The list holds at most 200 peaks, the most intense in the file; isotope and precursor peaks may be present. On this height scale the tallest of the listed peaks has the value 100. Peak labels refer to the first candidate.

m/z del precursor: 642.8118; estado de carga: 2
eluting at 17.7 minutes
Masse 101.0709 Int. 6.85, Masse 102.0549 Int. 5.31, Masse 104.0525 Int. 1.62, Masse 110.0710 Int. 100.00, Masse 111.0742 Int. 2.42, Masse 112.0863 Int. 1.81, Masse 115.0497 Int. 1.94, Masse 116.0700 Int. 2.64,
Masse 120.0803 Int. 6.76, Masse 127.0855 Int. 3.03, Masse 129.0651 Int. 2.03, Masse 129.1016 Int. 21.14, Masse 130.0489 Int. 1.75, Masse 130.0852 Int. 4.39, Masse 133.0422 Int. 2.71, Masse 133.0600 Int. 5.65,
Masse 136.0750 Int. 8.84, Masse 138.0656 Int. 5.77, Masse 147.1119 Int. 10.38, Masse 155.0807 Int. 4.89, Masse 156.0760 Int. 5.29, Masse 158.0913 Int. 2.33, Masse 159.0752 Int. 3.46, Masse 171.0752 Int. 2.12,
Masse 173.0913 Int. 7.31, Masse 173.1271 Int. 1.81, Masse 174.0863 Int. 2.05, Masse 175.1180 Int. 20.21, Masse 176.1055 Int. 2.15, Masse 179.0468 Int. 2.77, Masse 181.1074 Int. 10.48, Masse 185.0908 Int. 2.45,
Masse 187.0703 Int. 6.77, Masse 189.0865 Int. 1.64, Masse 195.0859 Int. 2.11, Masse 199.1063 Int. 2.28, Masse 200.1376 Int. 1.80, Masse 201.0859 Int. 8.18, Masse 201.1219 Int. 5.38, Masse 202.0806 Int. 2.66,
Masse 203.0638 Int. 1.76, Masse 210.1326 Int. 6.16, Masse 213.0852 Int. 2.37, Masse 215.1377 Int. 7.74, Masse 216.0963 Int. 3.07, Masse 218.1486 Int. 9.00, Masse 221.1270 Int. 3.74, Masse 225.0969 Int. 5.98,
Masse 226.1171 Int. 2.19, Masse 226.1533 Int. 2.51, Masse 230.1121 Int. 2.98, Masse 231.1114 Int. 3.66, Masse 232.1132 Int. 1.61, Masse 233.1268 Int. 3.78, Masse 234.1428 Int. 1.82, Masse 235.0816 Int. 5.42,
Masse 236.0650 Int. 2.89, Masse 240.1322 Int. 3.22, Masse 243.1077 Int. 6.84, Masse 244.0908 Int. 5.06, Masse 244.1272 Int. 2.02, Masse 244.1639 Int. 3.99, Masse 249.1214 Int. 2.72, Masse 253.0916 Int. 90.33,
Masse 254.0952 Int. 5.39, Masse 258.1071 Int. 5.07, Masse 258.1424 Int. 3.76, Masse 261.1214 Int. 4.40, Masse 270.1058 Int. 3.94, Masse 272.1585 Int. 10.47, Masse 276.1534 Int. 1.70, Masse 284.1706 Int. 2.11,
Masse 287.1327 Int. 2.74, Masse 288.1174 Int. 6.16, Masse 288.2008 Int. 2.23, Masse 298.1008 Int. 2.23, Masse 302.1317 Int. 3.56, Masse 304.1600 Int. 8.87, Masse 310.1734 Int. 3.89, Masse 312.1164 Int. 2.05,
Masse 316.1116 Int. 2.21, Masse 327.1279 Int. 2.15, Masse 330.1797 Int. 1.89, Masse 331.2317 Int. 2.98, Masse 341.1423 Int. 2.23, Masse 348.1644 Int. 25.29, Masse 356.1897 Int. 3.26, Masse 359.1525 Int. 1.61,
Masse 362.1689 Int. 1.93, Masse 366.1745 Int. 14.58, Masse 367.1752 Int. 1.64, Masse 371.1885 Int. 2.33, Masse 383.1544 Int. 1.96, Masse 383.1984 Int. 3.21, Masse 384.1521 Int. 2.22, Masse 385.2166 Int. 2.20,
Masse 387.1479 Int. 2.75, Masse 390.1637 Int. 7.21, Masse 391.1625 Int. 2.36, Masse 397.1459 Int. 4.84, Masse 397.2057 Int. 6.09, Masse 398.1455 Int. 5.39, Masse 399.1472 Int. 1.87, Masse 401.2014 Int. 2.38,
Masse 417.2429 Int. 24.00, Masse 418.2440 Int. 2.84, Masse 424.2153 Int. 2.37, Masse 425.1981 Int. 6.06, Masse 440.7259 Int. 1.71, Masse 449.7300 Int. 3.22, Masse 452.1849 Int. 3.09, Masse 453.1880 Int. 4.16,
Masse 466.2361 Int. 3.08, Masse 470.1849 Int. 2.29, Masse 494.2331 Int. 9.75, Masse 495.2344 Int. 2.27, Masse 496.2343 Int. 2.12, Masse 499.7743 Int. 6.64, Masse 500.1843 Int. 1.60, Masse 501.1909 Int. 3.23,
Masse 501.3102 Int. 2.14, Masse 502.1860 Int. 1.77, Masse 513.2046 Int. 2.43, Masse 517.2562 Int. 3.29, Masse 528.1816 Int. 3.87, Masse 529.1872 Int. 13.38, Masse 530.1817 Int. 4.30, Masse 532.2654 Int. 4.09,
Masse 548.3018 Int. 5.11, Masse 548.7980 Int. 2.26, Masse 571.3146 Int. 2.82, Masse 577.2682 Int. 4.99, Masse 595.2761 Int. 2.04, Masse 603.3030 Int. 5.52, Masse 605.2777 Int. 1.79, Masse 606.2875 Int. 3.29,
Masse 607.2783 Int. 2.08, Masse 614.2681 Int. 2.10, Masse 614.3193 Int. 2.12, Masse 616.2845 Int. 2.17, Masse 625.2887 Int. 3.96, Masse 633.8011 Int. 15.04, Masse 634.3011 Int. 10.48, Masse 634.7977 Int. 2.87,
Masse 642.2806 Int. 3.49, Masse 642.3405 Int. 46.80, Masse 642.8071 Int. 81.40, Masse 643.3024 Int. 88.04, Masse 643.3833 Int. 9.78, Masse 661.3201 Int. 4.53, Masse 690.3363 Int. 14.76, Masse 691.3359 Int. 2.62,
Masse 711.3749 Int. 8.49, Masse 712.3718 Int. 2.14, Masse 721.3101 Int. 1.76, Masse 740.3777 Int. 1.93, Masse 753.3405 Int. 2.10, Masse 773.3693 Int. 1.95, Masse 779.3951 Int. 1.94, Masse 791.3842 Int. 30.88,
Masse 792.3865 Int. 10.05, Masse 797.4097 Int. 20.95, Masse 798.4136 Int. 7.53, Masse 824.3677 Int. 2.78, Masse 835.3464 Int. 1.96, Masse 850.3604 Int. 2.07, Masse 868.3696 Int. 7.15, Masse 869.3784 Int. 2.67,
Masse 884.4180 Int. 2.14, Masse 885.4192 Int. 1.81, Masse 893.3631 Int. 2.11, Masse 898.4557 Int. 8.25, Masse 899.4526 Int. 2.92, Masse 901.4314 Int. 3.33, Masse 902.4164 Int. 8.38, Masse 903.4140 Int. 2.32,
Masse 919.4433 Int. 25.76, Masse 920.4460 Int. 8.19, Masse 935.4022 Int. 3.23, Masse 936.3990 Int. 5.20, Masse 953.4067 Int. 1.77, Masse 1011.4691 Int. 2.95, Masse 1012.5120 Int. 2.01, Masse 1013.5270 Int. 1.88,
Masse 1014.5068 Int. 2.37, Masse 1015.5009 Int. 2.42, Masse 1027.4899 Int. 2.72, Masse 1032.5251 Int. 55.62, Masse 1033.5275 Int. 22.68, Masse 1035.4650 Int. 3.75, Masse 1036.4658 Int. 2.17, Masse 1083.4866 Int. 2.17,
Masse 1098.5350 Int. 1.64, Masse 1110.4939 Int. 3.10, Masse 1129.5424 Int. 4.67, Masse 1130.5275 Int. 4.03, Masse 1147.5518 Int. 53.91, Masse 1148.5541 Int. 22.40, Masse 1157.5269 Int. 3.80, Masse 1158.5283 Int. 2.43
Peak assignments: 175.1180 [y1] | 304.1600 [y2] | 417.2429 [y3] | 532.2654 [y4] | 603.3030 [y5] | 690.3363 [y6] | 791.3842 [y7] | 919.4433 [y8] | 1032.5251 [y9] | 1147.5518 [y10] | 253.0916 [b2] | 366.1745 [b3] | 494.2331 [b4] | 595.2761 [b5] | 753.3405 [b7] | 868.3696 [b8] | 1110.4939 [b10] | 158.0913 [y1-NH3] | 287.1327 [y2-NH3] | 773.3693 [y7-H2O] | 901.4314 [y8-H2O] | 902.4164 [y8-NH3] | 1014.5068 [y9-H2O] | 1015.5009 [y9-NH3] | 1129.5424 [y10-H2O] | 1130.5275 [y10-NH3] | 235.0816 [b2-H2O] | 348.1644 [b3-H2O] | 577.2682 [b5-H2O] | 850.3604 [b8-H2O] | 225.0969 [a2] | 466.2361 [a4] | 633.8011 [prec-H2O 2+] | 642.8071 [prec 2+] | 159.0752 [int SA] | 171.0752 [int TS-H2O] | 187.0703 [int AD] | 189.0865 [int TS] | 230.1121 [int QT] | 101.0709 [imm Q] | 102.0549 [imm E] | 110.0710 [imm H] | 112.0863 [imm R-NH3] | 111.0742 [imm H 13C] | 254.0952 [b2 13C] | 367.1752 [b3 13C] | 418.2440 [y3 13C] | 495.2344 [b4 13C] | 634.3011 [prec-H2O 2+ 13C] | 634.7977 [prec-H2O 2+ 13C2] | 691.3359 [y6 13C] | 792.3865 [y7 13C] | 869.3784 [b8 13C] | 903.4140 [y8-NH3 13C] | 920.4460 [y8 13C] | 1033.5275 [y9 13C] | 1148.5541 [y10 13C]
Leading candidate: HDLQTSADLER
Confidence: confident, 99%
Mods: none
Chemical formula: C52H85N17O21
Theoretical neutral mass: 1283.6106 Da
Precursor error: -1.2 ppm
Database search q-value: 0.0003
Protein: Huntingtin-interacting protein K-like (LOC116295739, A0A6P8HVY0)
Residues: 9-19

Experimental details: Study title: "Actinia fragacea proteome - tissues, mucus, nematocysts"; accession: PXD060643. Origin (species): Actinia fragacea. The sample: extract: SDT buffer protein extract, trypsin digest. Protease used: trypsin. The instrument was Q Exactive HF.